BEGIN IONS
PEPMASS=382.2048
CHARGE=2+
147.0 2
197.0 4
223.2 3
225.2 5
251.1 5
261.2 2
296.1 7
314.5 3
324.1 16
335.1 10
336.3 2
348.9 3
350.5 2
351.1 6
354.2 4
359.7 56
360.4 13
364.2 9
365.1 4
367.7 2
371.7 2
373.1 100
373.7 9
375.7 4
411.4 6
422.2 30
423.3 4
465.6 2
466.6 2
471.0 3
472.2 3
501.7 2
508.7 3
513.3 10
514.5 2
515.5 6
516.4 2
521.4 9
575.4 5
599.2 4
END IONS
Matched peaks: 147.0 -> y1 +K | 354.2 -> b3-H2O | 599.2 -> b6-H2O | 373.1 -> parent-H2O²⁺
Sequence: (+42.01)-MVVASSK
Confidence: 0.50
Lower-ranked matches: EIVSGMK (0.25); another sequence or form (0.25)
The fragments do not clearly separate these candidates.

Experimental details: Species: Mus musculus. Sample conditions: strain: 4T1; material: extracellular vesicles; treatment: paclitaxel; time: 72 h; medium: EV-depleted medium with 5% FBS. Data acquired on LTQ Orbitrap Elite. MS2 resolution: low (0.5 m/z tolerance).